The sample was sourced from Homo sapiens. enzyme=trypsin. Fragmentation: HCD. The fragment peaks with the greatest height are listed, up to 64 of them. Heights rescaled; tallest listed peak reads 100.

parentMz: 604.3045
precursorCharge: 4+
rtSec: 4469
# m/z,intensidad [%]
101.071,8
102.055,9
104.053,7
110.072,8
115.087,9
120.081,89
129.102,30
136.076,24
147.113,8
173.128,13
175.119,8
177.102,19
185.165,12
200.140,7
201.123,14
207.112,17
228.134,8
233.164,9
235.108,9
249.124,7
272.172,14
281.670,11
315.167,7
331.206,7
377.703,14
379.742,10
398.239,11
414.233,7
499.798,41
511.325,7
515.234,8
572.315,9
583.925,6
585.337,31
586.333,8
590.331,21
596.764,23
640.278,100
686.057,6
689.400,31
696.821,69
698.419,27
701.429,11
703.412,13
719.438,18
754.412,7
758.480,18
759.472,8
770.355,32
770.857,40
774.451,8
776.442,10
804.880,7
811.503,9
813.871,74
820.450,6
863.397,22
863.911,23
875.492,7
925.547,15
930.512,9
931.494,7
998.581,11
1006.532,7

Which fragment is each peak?
- 175.119: y1 +R
- 272.172: y2 +P
- 377.703: y5 2+ +YYR
- 515.234: y7 2+ +C[Carbamidomethyl]D
- 596.764: y8 2+ +Y
- 640.278: y9 2+ +S
- 696.821: y10 2+ +L
- 770.355: y11 2+ +F
- 813.871: y12 2+ +S
- 863.397: y13 2+ +V
- 590.331: b5
- 689.400: b6 +V
- 875.492: b8 +VS
- 572.315: b5-H2O
- 173.128: int SL-CO
- 201.123: int SL
- 207.112: int SF-CO
- 235.108: int SF
- 315.167: int NSL
- 414.233: int NSLV
- 120.081: immonium F
- 136.076: immonium Y
- 770.857: y11 2+ M+1

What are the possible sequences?
FKNSLVVSFLSYC[Carbamidomethyl]DYYRPR (99%)

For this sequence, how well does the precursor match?
m/z calculated: 604.3045. Resulting error: 0.0 ppm.

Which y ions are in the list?
y1, y2, y5, y7, y8, y9, y10, y11, y12 and y13.

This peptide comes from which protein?
DNA (cytosine-5)-methyltransferase 1 (DNMT1, P26358), residues 1243 to 1261.